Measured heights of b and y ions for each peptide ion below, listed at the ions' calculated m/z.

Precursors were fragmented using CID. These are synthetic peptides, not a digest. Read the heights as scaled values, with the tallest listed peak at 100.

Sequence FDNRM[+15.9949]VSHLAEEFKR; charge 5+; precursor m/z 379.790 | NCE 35
```
150.766 = 1 <y3 3+>
152.111 = 1 <y2 2+>
175.119 = 18 <y1>
225.645 = 100 <y3 2+>
260.473 = 3 <y6 3+>
263.103 = 33 <b2>
267.127 = 5 <b4 2+>
290.166 = 5 <y4 2+>
298.168 = 18 <y7 3+>
303.214 = 15 <y2>
335.152 = 12 <b8 3+>
343.854 = 17 <y8 3+>
354.687 = 7 <y5 2+>
372.847 = 11 <b9 3+>
372.865 = 11 <y9 3+>
390.179 = 34 <b6 2+>
390.206 = 34 <y6 2+>
396.526 = 6 <b10 3+>
405.888 = 10 <y10 3+>
433.695 = 72 <b7 2+>
439.540 = 13 <b11 3+>
446.748 = 26 <y7 2+>
450.282 = 8 <y3>
482.554 = 17 <b12 3+>
502.224 = 19 <b8 2+>
506.933 = 1 <y12 3+>
515.277 = 13 <y8 2+>
531.577 = 4 <b13 3+>
533.247 = 4 <b4>
558.766 = 12 <b9 2+>
558.793 = 12 <y9 2+>
574.275 = 2 <b14 3+>
579.325 = 4 <y4>
583.290 = 2 <y14 3+>
594.285 = 10 <b10 2+>
608.328 = 1 <y10 2+>
658.806 = 30 <b11 2+>
680.282 = 1 <b5>
708.367 = 1 <y5>
723.328 = 1 <b12 2+>
779.350 = 1 <b6>
779.405 = 1 <y6>
866.383 = 1 <b7>
892.489 = 1 <y7>
```

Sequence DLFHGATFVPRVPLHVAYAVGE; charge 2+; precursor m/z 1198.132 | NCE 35
```
375.187 = 1 <y4>
513.246 = 4 <b4>
538.251 = 1 <y5>
570.267 = 5 <b5>
609.288 = 2 <y6>
621.325 = 1 <b11 2+>
641.304 = 11 <b6>
670.859 = 1 <b12 2+>
704.391 = 1 <y13 2+>
708.356 = 2 <y7>
719.385 = 1 <b13 2+>
742.352 = 8 <b7>
827.459 = 1 <y15 2+>
844.457 = 15 <b15 2+>
845.415 = 7 <y8>
889.420 = 12 <b8>
893.991 = 46 <b16 2+>
913.502 = 1 <y17 2+>
929.510 = 36 <b17 2+>
942.012 = 4 <y18 2+>
958.499 = 1 <y9>
988.489 = 44 <b9>
1011.041 = 47 <b18 2+>
1046.560 = 100 <b19 2+>
1055.552 = 11 <y10>
1084.076 = 7 <y20 2+>
1085.542 = 1 <b10>
1096.094 = 90 <b20 2+>
1124.605 = 28 <b21 2+>
1140.618 = 23 <y21 2+>
1154.620 = 3 <y11>
1241.643 = 3 <b11>
1310.722 = 2 <y12>
1340.711 = 19 <b12>
1407.774 = 57 <y13>
1437.764 = 1 <b13>
1506.843 = 14 <y14>
1550.848 = 10 <b14>
1653.911 = 7 <y15>
1687.907 = 6 <b15>
1754.959 = 9 <y16>
1786.975 = 7 <b16>
1825.996 = 4 <y17>
1858.012 = 2 <b17>
1883.017 = 10 <y18>
```

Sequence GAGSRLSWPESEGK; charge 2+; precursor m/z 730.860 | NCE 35
```
204.134 = 1 <y2>
273.119 = 1 <b4>
315.172 = 6 <b7 2+>
333.177 = 4 <y3>
408.212 = 1 <b8 2+>
420.209 = 22 <y4>
429.220 = 7 <b5>
456.738 = 2 <b9 2+>
460.211 = 1 <y8 2+>
521.259 = 1 <b10 2+>
542.305 = 6 <b6>
549.251 = 4 <y5>
594.804 = 3 <y10 2+>
629.297 = 18 <b12 2+>
629.337 = 18 <b7>
638.320 = 3 <y11 2+>
646.304 = 91 <y6>
657.807 = 3 <b13 2+>
666.831 = 9 <y12 2+>
702.349 = 5 <y13 2+>
815.416 = 100 <b8>
832.384 = 12 <y7>
912.469 = 4 <b9>
919.416 = 10 <y8>
1032.500 = 7 <y9>
1041.511 = 47 <b10>
1128.543 = 12 <b11>
1188.601 = 1 <y10>
1257.586 = 45 <b12>
1314.607 = 14 <b13>
1332.654 = 11 <y12>
1403.691 = 1 <y13>
```

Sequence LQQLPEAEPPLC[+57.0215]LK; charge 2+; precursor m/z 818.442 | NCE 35
```
242.150 = 3 <b2>
260.197 = 1 <y2>
370.208 = 13 <b3>
420.228 = 2 <y3>
428.733 = 1 <y7 2+>
464.252 = 1 <y8 2+>
483.293 = 20 <b4>
533.312 = 1 <y4>
577.300 = 4 <y10 2+>
580.345 = 1 <b5>
630.364 = 2 <y5>
633.842 = 1 <y11 2+>
697.871 = 9 <y12 2+>
709.388 = 4 <b6>
727.417 = 48 <y6>
761.900 = 2 <y13 2+>
780.425 = 6 <b7>
856.460 = 8 <y7>
909.468 = 29 <b8>
927.497 = 5 <y8>
1006.520 = 1 <b9>
1056.539 = 2 <y9>
1103.573 = 1 <b10>
1153.592 = 100 <y10>
1216.657 = 4 <b11>
1266.676 = 10 <y11>
1376.688 = 2 <b12>
1394.735 = 7 <y12>
1489.772 = 2 <b13>
```

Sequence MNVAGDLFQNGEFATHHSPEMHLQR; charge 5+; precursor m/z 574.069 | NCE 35
```
175.119 = 1 <y1>
185.112 = 1 <y4 3+>
246.091 = 29 <b2>
271.806 = 1 <y6 3+>
277.164 = 3 <y4 2+>
303.178 = 1 <y2>
304.157 = 1 <y7 3+>
333.168 = 1 <y8 3+>
342.684 = 17 <y5 2+>
345.159 = 26 <b3>
378.854 = 1 <y9 3+>
407.205 = 1 <y6 2+>
416.196 = 19 <b4>
416.262 = 19 <y3>
455.732 = 7 <y7 2+>
499.248 = 9 <y8 2+>
530.925 = 41 <y13 3+>
553.320 = 17 <y4>
567.777 = 5 <y9 2+>
573.939 = 1 <y14 3+>
588.245 = 25 <b6>
630.960 = 4 <y16 3+>
636.307 = 4 <y10 2+>
684.361 = 100 <y5>
685.311 = 43 <b19 3+>
686.831 = 10 <y11 2+>
701.329 = 79 <b7>
795.883 = 4 <y13 2+>
798.706 = 3 <y20 3+>
813.404 = 3 <y6>
817.692 = 1 <b22 3+>
817.713 = 1 <y21 3+>
841.393 = 1 <y22 3+>
848.397 = 19 <b8>
855.386 = 1 <b23 3+>
860.405 = 1 <y14 2+>
866.891 = 1 <b16 2+>
874.415 = 1 <y23 3+>
888.915 = 1 <y15 2+>
910.456 = 3 <y7>
912.430 = 1 <y24 3+>
935.420 = 1 <b17 2+>
976.456 = 6 <b9>
997.488 = 1 <y8>
1009.966 = 1 <y17 2+>
1027.463 = 1 <b19 2+>
1090.499 = 1 <b10>
1147.520 = 1 <b11>
1157.504 = 1 <b21 2+>
1271.606 = 1 <y10>
1276.563 = 1 <b12>
1346.605 = 1 <b24 2+>
```

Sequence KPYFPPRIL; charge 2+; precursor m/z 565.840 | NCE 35
```
226.155 = 16 <b2>
245.186 = 3 <y2>
249.674 = 1 <y4 2+>
298.200 = 6 <y5 2+>
317.173 = 1 <b5 2+>
365.700 = 1 <b6 2+>
389.218 = 6 <b3>
401.287 = 2 <y3>
443.750 = 8 <b7 2+>
453.266 = 2 <y7 2+>
498.340 = 7 <y4>
500.292 = 21 <b8 2+>
501.792 = 55 <y8 2+>
536.287 = 31 <b4>
595.393 = 100 <y5>
633.340 = 2 <b5>
730.392 = 1 <b6>
742.461 = 69 <y6>
886.493 = 2 <b7>
905.524 = 48 <y7>
999.577 = 1 <b8>
1002.577 = 40 <y8>
```

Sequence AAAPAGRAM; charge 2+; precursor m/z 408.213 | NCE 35
```
143.081 = 5 <b2>
150.058 = 1 <y1>
214.119 = 15 <b3>
221.095 = 1 <y2>
253.131 = 1 <y5 2+>
298.169 = 1 <b7 2+>
301.658 = 100 <y6 2+>
311.171 = 1 <b4>
333.688 = 1 <b8 2+>
337.176 = 50 <y7 2+>
372.695 = 1 <y8 2+>
377.197 = 1 <y3>
382.208 = 3 <b5>
434.218 = 5 <y4>
439.230 = 1 <b6>
505.255 = 3 <y5>
595.331 = 1 <b7>
602.308 = 42 <y6>
666.368 = 1 <b8>
673.345 = 4 <y7>
744.382 = 1 <y8>
```

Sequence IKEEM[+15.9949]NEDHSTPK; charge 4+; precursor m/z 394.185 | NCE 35
```
147.113 = 1 <y1>
186.118 = 1 <b3 2+>
190.440 = 1 <y5 3+>
216.626 = 1 <y4 2+>
242.186 = 1 <b2>
244.166 = 1 <y2>
250.639 = 1 <b4 2+>
271.796 = 1 <y7 3+>
285.156 = 3 <y5 2+>
309.810 = 1 <y8 3+>
324.157 = 3 <b5 2+>
342.669 = 8 <y6 2+>
345.213 = 1 <y3>
358.822 = 2 <y9 3+>
371.229 = 1 <b3>
381.179 = 4 <b6 2+>
381.498 = 4 <b9 3+>
407.190 = 2 <y7 2+>
410.508 = 1 <b10 3+>
432.245 = 2 <y4>
444.191 = 1 <b11 3+>
444.851 = 1 <y11 3+>
445.700 = 3 <b7 2+>
464.212 = 7 <y8 2+>
476.542 = 1 <b12 3+>
487.549 = 100 <y12 3+>
500.271 = 1 <b4>
503.213 = 1 <b8 2+>
537.730 = 2 <y9 2+>
569.304 = 1 <y5>
571.743 = 1 <b9 2+>
602.251 = 1 <y10 2+>
615.259 = 1 <b10 2+>
647.307 = 1 <b5>
665.783 = 1 <b11 2+>
666.772 = 2 <y11 2+>
684.331 = 1 <y6>
761.350 = 1 <b6>
890.392 = 1 <b7>
927.417 = 1 <y8>
1005.419 = 1 <b8>
```

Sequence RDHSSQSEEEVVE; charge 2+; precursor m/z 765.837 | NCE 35
```
247.129 = 2 <y2>
272.135 = 1 <b2>
346.197 = 1 <y3>
356.162 = 1 <b6 2+>
399.678 = 1 <b7 2+>
409.194 = 2 <b3>
464.199 = 1 <b8 2+>
475.240 = 1 <y4>
496.226 = 1 <b4>
528.721 = 5 <b9 2+>
583.258 = 1 <b5>
593.242 = 76 <b10 2+>
604.282 = 1 <y5>
630.273 = 1 <y11 2+>
642.776 = 100 <b11 2+>
692.310 = 83 <b12 2+>
711.317 = 5 <b6>
733.325 = 1 <y6>
798.349 = 1 <b7>
820.357 = 1 <y7>
927.391 = 4 <b8>
948.416 = 1 <y8>
1035.448 = 1 <y9>
1056.434 = 4 <b9>
1122.480 = 1 <y10>
1185.477 = 6 <b10>
1259.539 = 1 <y11>
1284.545 = 10 <b11>
1383.614 = 1 <b12>
```